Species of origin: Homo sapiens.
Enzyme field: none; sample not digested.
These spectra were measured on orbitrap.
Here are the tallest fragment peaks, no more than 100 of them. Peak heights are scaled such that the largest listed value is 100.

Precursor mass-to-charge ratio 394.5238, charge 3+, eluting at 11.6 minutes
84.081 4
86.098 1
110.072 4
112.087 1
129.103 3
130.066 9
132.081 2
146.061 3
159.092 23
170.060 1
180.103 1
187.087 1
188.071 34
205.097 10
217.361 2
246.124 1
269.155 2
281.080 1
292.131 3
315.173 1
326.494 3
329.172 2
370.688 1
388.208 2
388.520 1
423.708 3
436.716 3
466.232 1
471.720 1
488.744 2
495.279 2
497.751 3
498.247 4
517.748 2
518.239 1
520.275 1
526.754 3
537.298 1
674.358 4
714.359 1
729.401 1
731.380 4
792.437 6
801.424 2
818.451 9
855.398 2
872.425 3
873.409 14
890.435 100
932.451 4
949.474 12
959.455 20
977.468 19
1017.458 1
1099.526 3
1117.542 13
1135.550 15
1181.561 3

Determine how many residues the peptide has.
Residues: 9.

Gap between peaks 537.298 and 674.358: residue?
The spacing comes out at 137.060. That corresponds to histidine (H), residue mass 137.059.

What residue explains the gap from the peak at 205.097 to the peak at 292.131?
Observed 87.034, residue mass 87.032, matched to serine (S).

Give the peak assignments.
890.435 → b7+
159.092 → W immonium
959.455 → b8-H2O+
977.468 → b8+
873.409 → b7-NH3+
949.474 → a8+
205.097 → y1+
674.358 → b5+
110.072 → H immonium
436.716 → b7-H2O++
872.425 → b7-H2O+
292.131 → y2+
1181.561 → precursor+
329.172 → b5-NH3++
388.208 → b6++
269.155 → b4++
187.087 → y1-H2O+
388.520 → precursor-H2O+++
537.298 → b4+
112.087 → R-NH3 immonium
520.275 → b4-NH3+

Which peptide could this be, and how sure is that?
RSHRHTDSW (prob. 99%)

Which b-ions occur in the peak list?
b4, b5, b6, b7 and b8.

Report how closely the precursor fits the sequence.
Error +0.8 ppm vs. calculated m/z 394.5235.

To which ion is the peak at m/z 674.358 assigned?
m/z 674.358, ion b5+, the first 5 residues (RSHRH), charge 1+.